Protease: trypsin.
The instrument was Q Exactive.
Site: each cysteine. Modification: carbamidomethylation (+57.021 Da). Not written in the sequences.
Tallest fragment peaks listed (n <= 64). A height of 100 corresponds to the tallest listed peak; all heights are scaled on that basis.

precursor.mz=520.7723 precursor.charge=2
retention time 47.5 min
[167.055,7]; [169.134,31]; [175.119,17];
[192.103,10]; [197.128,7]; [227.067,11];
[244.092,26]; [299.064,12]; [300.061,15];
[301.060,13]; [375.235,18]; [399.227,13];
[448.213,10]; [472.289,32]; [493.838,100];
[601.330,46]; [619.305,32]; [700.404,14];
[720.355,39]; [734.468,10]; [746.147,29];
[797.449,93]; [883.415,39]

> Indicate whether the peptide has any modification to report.
No modifications to list.

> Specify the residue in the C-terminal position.
Arginine, written R.

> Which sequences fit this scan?
DQPVELSPR - high

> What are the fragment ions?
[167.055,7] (?); [169.134,31] (int PV-CO); [175.119,17] (y1);
[192.103,10] (?); [197.128,7] (int PV); [227.067,11] (b2-NH3);
[244.092,26] (b2); [299.064,12] (?); [300.061,15] (?);
[301.060,13] (?); [375.235,18] (?); [399.227,13] (y7^2);
[448.213,10] (?); [472.289,32] (y4); [493.838,100] (?);
[601.330,46] (y5); [619.305,32] (?); [700.404,14] (y6);
[720.355,39] (?); [734.468,10] (?); [746.147,29] (?);
[797.449,93] (y7); [883.415,39] (?)

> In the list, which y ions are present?
y1, y4, y5, y6 and y7.

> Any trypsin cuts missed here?
No missed cleavages.